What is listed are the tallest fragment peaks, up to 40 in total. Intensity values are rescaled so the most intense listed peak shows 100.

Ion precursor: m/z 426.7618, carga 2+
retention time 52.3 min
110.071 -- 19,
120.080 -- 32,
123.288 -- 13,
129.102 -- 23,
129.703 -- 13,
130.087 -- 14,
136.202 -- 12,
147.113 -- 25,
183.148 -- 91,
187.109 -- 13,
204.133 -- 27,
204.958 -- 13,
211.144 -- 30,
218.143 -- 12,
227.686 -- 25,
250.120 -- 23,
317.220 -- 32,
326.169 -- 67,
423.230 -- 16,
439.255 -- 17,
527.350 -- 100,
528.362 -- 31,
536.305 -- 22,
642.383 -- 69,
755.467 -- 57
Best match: PLDPLIGK, 0.99
Mods: none
Monoisotopic mass: 851.5117 Da
Intensity explained: 76%
Bonds covered: 7 of 7
Organism: Homo sapiens
Neutral mass: 851.509 Da
Peak identities: y1 (147.113), y2 (204.133), y3 (317.220), y5 (527.350), y6 (642.383), y7 (755.467), b2 (211.144), b3 (326.169), b4 (423.230), b5 (536.305), y1-H2O (129.102), y1-NH3 (130.087), y2-NH3 (187.109), a2 (183.148), internal LDPL (439.255)

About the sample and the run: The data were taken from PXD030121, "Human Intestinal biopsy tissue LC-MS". The analysed material came from Homo sapiens. Sample details: material: colon biopsy tissue; clinical group: severe ulcerative colitis; treatment: none (no infliximab history). Proteolysis was carried out with trypsin. For these measurements the instrument was Orbitrap Exploris 480 and fragmentation was done by HCD.